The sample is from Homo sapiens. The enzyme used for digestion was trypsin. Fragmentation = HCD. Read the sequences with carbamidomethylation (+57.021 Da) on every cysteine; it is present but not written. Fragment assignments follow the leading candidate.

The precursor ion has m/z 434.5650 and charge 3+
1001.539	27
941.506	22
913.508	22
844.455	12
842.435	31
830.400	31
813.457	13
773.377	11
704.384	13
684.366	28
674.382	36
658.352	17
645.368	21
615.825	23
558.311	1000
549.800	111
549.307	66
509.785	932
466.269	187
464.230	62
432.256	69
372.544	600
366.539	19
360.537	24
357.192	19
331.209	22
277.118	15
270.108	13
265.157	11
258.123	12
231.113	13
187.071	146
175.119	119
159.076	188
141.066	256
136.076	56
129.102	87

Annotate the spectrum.
a2 (159.08) | y1 (175.12) | b2 (187.07) | y3 (331.21) | y10 3+ (372.54) | y4 (432.26) | y8 2+ (466.27) | y9 2+ (509.79) | y10-H2O 2+ (549.31) | y10-NH3 2+ (549.80) | y10 2+ (558.31) | y11 2+ (615.83) | y6 (674.38) | internal PSTRIE (684.37) | y7-NH3 (813.46) | y9-NH3 (1001.54)

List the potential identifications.
1. ADPSTRIETGVR (0.99)